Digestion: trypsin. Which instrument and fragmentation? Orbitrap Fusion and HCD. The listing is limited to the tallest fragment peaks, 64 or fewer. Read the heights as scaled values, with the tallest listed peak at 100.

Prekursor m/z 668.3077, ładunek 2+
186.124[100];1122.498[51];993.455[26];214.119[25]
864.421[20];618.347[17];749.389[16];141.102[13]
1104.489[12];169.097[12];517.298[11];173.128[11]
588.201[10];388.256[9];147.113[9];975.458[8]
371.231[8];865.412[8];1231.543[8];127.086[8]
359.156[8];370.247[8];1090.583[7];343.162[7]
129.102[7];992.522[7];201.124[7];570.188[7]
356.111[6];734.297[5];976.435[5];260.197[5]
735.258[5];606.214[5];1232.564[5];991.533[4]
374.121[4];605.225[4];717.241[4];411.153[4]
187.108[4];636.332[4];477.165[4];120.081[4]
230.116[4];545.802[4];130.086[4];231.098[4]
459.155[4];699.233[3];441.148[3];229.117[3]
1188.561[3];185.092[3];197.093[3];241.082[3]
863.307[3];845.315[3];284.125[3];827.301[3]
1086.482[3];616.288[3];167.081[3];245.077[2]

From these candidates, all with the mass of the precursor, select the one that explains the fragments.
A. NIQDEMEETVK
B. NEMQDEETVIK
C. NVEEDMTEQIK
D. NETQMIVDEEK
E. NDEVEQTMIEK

Candidate C. Compare the matched b and y ions: 2 for A, 2 for B, 11 for C, 1 for D and 2 for E.

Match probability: 99%
Fragment annotation: 129.102 y1-H2O, 130.086 y1-NH3, 147.113 y1, 186.124 a2, 197.093 b2-NH3, 201.124 int. VE-CO, 214.119 b2, 229.117 int. VE, 231.098 int. TE, 245.077 int. ED, 260.197 y2, 343.162 b3, 356.111 int. EED-H2O, 359.156 int. TEQ, 370.247 y3-H2O, 371.231 y3-NH3, 374.121 int. EED, 388.256 y3, 477.165 int. EDMT, 517.298 y4, 618.347 y5, 749.389 y6, 864.421 y7, 976.435 y8-NH3, 993.455 y8, 1104.489 y9-H2O, 1122.498 y9